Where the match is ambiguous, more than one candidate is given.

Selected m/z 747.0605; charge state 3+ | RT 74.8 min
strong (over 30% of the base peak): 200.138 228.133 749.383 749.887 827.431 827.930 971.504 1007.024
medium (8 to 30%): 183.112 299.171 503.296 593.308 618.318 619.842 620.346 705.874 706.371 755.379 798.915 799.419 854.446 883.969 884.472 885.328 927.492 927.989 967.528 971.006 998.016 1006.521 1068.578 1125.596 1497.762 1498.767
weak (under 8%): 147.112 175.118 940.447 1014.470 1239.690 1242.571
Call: NLASSLGVSGDLGTLVHDQSIR
How sure: firm, 99%
Mods: none; Molecular formula: C94H159N29O34; Theoretical neutral mass: 2238.1604 Da; Mass error: -0.3 ppm; Bonds covered: 17 of 21; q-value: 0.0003; Order not shown by the fragments: N1-L2, G10-D11, Q19-I21
Fragment annotation: 200.138 a2; 228.133 b2; 749.887 y14 2+ iso1; 827.431 y16 2+; 749.383 y14 2+; 884.472 y17 2+ iso1; 299.171 b3; 971.006 y19 2+; 755.379 y6; 1006.521 y20 2+; 854.446 y7; 1125.596 y10; 883.969 y17 2+; 1498.767 y14 iso1; 1497.762 y14; 998.016 y20-NH3 2+; 967.528 y8; 706.371 y13 2+ iso1; 927.492 y18 2+; 620.346 y11 2+ iso1; 503.296 y4; 1068.578 y9; 618.318 y5; 619.842 y11 2+; 705.874 y13 2+; 798.915 y15 2+; 175.118 y1

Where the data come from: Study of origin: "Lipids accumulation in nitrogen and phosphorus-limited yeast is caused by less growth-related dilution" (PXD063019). The study covers Yarrowia lipolytica and Rhodotorula toruloides. The sample: strain: IFO0880; material: cells; method: label-free data-dependent acquisition, Orbitrap Fusion Lumos. Protease used: trypsin. Fragmentation: HCD.